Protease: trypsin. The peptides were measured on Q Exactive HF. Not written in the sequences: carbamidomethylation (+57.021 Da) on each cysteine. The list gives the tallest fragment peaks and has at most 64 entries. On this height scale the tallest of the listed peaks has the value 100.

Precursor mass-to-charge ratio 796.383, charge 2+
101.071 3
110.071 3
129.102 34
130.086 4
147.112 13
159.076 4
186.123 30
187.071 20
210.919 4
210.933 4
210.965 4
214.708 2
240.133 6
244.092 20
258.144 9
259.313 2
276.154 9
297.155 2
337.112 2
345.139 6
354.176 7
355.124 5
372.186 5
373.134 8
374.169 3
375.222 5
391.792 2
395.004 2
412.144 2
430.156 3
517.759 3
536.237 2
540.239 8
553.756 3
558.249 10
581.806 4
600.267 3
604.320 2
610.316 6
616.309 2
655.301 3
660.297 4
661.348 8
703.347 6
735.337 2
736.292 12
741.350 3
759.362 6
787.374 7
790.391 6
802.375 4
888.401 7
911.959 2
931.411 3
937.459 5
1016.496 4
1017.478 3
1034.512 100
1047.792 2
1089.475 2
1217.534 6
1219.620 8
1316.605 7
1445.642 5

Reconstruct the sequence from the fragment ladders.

The 2+ precursor at m/z 796.383 corresponds to a neutral mass of 1590.751 Da.

y ions in order from the C-terminus, measured from water plus a proton (19.018):
y1 147.112: +128.094 = K
y2 276.154: +129.042 = E
y3 375.222: +99.068 = V
y(n) 661.348: +286.126 = a gap (residues unknown)
y(n) 790.391: +129.043 = E
y(n) 937.459: +147.068 = F
y(n) 1034.512: +97.053 = P
y(n) 1219.620: +185.108 = a gap that fits G + K (order open)
Subtracting the last y ion from MH+: 372.14 = possibly W + W

b series from the N-terminal end, starting value H+ (1.007):
b(n) 187.071: +186.064 = a gap that fits W, or A + D, or E + G (order open)
b(n) 244.092: +57.021 = G
b(n) 373.134: +129.042 = E
b(n) 430.156: +57.022 = G
b(n) 558.249: +128.093 = K
b(n) 655.301: +97.052 = P
b(n) 802.375: +147.074 = F
b(n) 931.411: +129.036 = E
b(n) 1089.475: +158.064 = a gap that fits A + S, or G + T (order open)
b(n) 1217.534: +128.059 = Q
b(n) 1316.605: +99.071 = V
b(n) 1445.642: +129.037 = E
MH+ - H2O - last b ion: 128.11 = K

Together the steps give {186.064}GEGKPFE{158.064}QVEK, with each open stretch written as its mass.

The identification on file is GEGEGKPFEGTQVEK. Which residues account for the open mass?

The gap of 186.064 is GE, calculated 186.064.
The gap of 158.064 is GT, calculated 158.069.
The peptide's calculated mass is 1590.753 Da.

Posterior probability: 0.99
Peaks accounted for:
| m/z | ion |
|---|---|
| 147.112 | y1 |
| 276.154 | y2 |
| 375.222 | y3 |
| 661.348 | y6 |
| 790.391 | y7 |
| 937.459 | y8 |
| 1034.512 | y9 |
| 517.759 | y9^2+ |
| 581.806 | y10^2+ |
| 1219.620 | y11 |
| 610.316 | y11^2+ |
| 703.347 | y13^2+ |
| 187.071 | b2 |
| 244.092 | b3 |
| 373.134 | b4 |
| 430.156 | b5 |
| 558.249 | b6 |
| 655.301 | b7 |
| 802.375 | b8 |
| 931.411 | b9 |
| 1089.475 | b11 |
| 1217.534 | b12 |
| 1316.605 | b13 |
| 1445.642 | b14 |
| 129.102 | y1-18 |
| 130.086 | y1-17 |
| 258.144 | y2-18 |
| 1016.496 | y9-18 |
| 1017.478 | y9-17 |
| 759.362 | y14-17^2+ |
| 355.124 | b4-18 |
| 412.144 | b5-18 |
| 540.239 | b6-18 |
| 536.237 | b11-18^2+ |
| 600.267 | b12-18^2+ |
| 159.076 | a2 |
| 345.139 | a4 |
| 787.374 | precursor-18^2+ |
| 186.123 | internal GK |
| 372.186 | internal GEGK |
| 374.169 | internal PFE |
| 660.297 | internal PFEGTQ |
| 101.071 | Imm-Q |